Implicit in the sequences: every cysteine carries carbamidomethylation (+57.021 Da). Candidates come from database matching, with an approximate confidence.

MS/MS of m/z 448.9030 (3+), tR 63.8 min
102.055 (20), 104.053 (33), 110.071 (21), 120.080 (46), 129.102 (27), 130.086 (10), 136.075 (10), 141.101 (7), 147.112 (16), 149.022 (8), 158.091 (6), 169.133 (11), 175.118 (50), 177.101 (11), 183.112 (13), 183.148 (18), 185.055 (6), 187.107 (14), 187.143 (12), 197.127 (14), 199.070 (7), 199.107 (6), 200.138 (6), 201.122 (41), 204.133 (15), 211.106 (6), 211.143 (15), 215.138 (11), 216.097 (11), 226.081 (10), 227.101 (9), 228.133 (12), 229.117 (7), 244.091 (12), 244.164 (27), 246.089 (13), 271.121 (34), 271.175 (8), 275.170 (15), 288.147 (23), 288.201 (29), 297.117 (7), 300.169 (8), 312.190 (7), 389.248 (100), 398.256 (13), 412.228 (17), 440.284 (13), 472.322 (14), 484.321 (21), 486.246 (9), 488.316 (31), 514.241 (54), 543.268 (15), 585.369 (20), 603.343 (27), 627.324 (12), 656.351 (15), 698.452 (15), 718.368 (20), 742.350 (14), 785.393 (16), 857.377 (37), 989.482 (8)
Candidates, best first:
* MRPELDDVTLR, probability 0.99
Molecular formula: C56H97N17O19S; Precursor error: +0.3 ppm; Share of listed intensity explained: 53%; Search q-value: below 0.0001; Organism: Sparus aurata; Order not fixed by the main ion series: M1-R2, P3-E4
Ion assignments: imm E at 102.055, imm M at 104.053, y1-NH3 at 158.091, y1 at 175.118, internal VT-H2O at 183.112, internal TL-CO at 187.143, internal TL-H2O at 197.127, internal PE-CO at 199.107, internal VT at 201.122, internal TL at 215.138, internal PE at 227.101, internal LD at 229.117, b2-NH3 at 271.121, y2-NH3 at 271.175, b2 at 288.147, y2 at 288.201, y3 at 389.248, a4 at 486.246, y4 at 488.316, b4 at 514.241, y5 at 603.343, b5 at 627.324, y6 at 718.368, b6 at 742.350, b7 at 857.377
Probable co-eluting peptide: INEGFELMHAGK, charge 3, m/z 449.22; its peaks: y1 at 147.112, y2 at 204.133, b2 at 228.133, y3 at 275.170, y4 at 412.228, y5 at 543.268, y6 at 656.351, y7 at 785.393, y9 at 989.482

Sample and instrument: The sample derives from Sparus aurata. The sample: material: skin mucus; treatment: hypoxia. Proteins were digested with trypsin. The instrument in this experiment was Q Exactive.